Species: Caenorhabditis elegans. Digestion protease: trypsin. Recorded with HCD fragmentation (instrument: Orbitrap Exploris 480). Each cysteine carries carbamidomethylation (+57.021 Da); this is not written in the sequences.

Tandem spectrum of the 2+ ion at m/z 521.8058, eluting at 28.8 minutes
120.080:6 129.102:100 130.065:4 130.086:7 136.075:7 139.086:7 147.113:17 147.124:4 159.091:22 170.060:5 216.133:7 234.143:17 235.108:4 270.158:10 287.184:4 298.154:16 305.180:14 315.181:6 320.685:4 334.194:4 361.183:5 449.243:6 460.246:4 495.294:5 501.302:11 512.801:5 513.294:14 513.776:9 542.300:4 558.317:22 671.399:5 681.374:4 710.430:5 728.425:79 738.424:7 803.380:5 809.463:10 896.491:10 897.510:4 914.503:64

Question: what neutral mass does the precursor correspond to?
Neutral mass: 1041.597 Da; formula: (m/z − 1.00728) × 2.

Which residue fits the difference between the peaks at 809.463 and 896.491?
Spacing 87.028 -> serine (S), residue mass 87.032.

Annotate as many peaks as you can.
129.102 y1-H2O+; 130.086 y1-NH3+; 147.113 y1+; 159.091 imm. W; 216.133 y2-H2O+; 234.143 y2+; 287.184 a2+; 298.154 b2-NH3+; 305.180 y3+; 315.181 b2+; 449.243 y9-NH3++; 501.302 y5+; 512.801 p-H2O++; 513.294 p-NH3++; 542.300 b5+; 558.317 y6+; 671.399 y7+; 710.430 a7+; 728.425 y8+; 738.424 b7+; 809.463 b8+; 896.491 b9+; 914.503 y9+

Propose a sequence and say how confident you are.
#1 KWGLGPVASK (firm, 99%)

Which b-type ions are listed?
b2, b5, b7, b8 and b9.